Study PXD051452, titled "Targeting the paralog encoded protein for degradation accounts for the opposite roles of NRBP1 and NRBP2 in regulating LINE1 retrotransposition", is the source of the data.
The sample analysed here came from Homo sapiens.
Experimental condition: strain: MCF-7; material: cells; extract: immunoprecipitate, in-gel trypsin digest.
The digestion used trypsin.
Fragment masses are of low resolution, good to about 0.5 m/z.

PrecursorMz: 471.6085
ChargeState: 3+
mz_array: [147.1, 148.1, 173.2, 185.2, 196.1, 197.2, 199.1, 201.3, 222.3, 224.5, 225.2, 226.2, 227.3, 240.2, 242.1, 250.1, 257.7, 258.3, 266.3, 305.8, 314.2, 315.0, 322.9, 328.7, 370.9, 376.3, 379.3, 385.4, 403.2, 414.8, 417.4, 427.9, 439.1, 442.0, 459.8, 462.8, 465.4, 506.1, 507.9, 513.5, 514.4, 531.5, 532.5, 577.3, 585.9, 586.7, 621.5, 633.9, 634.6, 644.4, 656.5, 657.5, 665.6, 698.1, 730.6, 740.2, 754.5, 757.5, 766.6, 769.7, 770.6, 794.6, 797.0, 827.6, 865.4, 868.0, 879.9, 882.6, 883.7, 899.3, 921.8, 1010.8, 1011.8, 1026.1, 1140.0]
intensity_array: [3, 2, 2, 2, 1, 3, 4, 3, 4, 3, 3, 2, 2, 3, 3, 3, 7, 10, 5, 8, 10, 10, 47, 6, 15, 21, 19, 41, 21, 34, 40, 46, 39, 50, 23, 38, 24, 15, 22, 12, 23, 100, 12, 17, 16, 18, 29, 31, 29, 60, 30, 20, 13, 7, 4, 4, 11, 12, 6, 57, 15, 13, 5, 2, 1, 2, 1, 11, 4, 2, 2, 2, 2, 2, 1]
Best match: LKAE[Methyl]AELLQQQK (55%); else LKAEAE[Methyl]LLQQQK (35%)
These differ only in where the modification sits.
Source protein: Plectin (PLEC, Q15149)
Protein positions: 2462-2473
Peak assignments (best match):
| m/z | ion |
|---|---|
| 147.1 | y1 |
| 225.2 | b2-NH3 |
| 242.1 | b2 |
| 258.3 | y2-NH3 |
| 266.3 | y4^2 |
| 322.9 | y5^2 |
| 328.7 | b6^2 |
| 376.3 | b7-H2O^2 |
| 379.3 | y6^2 |
| 385.4 | b7^2 or y3-H2O |
| 403.2 | y3 |
| 442.0 | b8^2 |
| 506.1 | b9^2 |
| 513.5 | y4-H2O |
| 514.4 | y4-NH3 |
| 531.5 | y4 |
| 532.5 | y4 iso1 |
| 586.7 | y10^2 |
| 633.9 | b11^2 |
| 644.4 | y5 |
| 656.5 | b6 |
| 757.5 | y6 |
| 769.7 | b7 |
| 770.6 | b7 iso1 |
| 882.6 | b8 |
| 883.7 | b8 iso1 |
| 1010.8 | b9 |